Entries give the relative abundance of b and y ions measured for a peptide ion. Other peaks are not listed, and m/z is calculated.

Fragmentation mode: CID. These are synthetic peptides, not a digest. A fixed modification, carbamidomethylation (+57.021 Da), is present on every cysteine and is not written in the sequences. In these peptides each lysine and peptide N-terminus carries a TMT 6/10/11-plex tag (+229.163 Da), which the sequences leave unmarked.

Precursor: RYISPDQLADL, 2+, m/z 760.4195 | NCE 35
386.271	1 = b1
481.269	33 = b6++
545.298	15 = b7++
559.309	2 = y5
601.840	18 = b8++
637.359	15 = b9++
662.419	4 = b3
694.872	100 = b10++
749.451	3 = b4
858.420	1 = y8
961.530	14 = b6
1089.589	3 = b7
1202.673	1 = b8

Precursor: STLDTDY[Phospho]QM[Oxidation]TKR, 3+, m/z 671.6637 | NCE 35
266.692	6 = y2++
317.202	14 = b1
390.734	3 = y4++
418.250	8 = b2
454.763	2 = y5++
531.334	13 = b3
532.377	5 = y2
576.278	76 = y6++
633.424	62 = y3
646.361	100 = b4
684.315	64 = y8++
741.828	13 = y9++
747.409	5 = b5
780.460	1 = y4
798.371	9 = y10++
848.894	10 = y11++
862.436	97 = b6
919.936	20 = b11++
1105.465	4 = b7
1233.524	4 = b8

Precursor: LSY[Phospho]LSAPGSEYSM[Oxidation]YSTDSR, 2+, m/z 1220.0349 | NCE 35
343.254	3 = b1
377.178	2 = y3
430.286	4 = b2
478.226	3 = y4
565.258	6 = y5
627.751	2 = y10++
673.316	12 = b3
699.778	1 = y12++
728.321	15 = y6
748.304	2 = y13++
786.400	22 = b4
827.339	3 = y15++
873.432	18 = b5
875.356	10 = y7
883.881	6 = y16++
944.469	58 = b6
962.388	19 = y8
1005.395	2 = y17++
1041.522	3 = b7
1048.911	21 = y18++
1098.543	16 = b8
1125.452	29 = y9
1185.575	8 = b9
1254.494	4 = y10
1314.618	12 = b10
1341.526	6 = y11
1398.548	7 = y12
1477.681	28 = b11
1495.601	100 = y13
1564.713	4 = b12
1566.638	15 = y14
1653.670	13 = y15
1711.749	2 = b13
1766.754	7 = y16
1874.812	6 = b14
1961.844	2 = b15

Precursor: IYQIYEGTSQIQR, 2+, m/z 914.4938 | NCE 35
303.178	3 = y2
343.254	36 = b1
416.262	4 = y3
506.318	33 = b2
544.320	5 = y4
597.809	1 = y10++
631.352	12 = y5
634.376	89 = b3
661.839	1 = y11++
732.400	8 = y6
747.460	83 = b4
789.421	93 = y7
918.464	8 = y8
1039.566	66 = b6
1081.527	96 = y9
1096.588	13 = b7
1194.611	53 = y10
1197.635	14 = b8
1284.667	5 = b9
1322.670	37 = y11
1412.726	9 = b10
1485.733	100 = y12
1525.810	13 = b11
1653.869	15 = b12

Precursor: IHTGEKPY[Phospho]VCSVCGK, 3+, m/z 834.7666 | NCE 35
343.254	12 = b1
346.702	2 = y4++
376.276	13 = y1
433.297	9 = y2
470.233	2 = y6++
480.313	8 = b2
562.845	100 = b6++
581.361	4 = b3
593.328	22 = y3
611.371	3 = b7++
638.382	10 = b4
641.282	2 = y8++
689.809	12 = y9++
692.396	12 = y4
732.886	8 = b8++
767.425	31 = b5
779.428	10 = y5
782.420	55 = b9++
862.436	7 = b10++
868.438	39 = y10++
905.952	3 = b11++
932.959	8 = y11++
939.459	19 = y6
961.469	15 = y12++
1011.993	17 = y13++
1035.501	2 = b13++
1038.527	7 = y7
1064.012	2 = b14++
1080.523	28 = y14++
1124.683	39 = b6
1221.736	2 = b7
1281.557	3 = y8
1378.610	40 = y9